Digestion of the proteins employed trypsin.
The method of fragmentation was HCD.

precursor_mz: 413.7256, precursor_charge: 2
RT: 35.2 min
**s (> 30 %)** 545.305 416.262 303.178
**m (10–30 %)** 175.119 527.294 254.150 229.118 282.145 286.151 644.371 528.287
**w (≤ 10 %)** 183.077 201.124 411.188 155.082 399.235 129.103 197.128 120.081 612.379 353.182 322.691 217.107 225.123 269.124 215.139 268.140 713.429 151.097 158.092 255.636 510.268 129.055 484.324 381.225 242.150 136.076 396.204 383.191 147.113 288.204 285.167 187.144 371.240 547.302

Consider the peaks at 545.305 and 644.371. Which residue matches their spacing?
The spacing comes out at 99.066. That corresponds to valine (V), residue mass 99.068.

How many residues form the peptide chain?
Residues: 7.

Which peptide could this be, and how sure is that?
* (pyro)-QAVELQR [near certain]

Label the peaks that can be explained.
155.08 is a2 | 158.09 is y1-NH3 | 175.12 is y1 | 183.08 is b2 | 201.12 is int VE-CO | 229.12 is int VE | 242.15 is int LQ | 254.15 is a3 | 282.15 is b3 | 285.17 is y2-H2O | 286.15 is y2-NH3 | 303.18 is y2 | 322.69 is y5 2+ | 383.19 is a4 | 399.24 is y3-NH3 | 411.19 is b4 | 416.26 is y3 | 527.29 is y4-H2O | 545.31 is y4 | 644.37 is y5

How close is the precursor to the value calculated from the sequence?
We calculate m/z 413.7245, so the error is +2.6 ppm.

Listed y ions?
y1, y2, y3, y4 and y5.

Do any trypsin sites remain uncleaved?
Missed cleavages: none.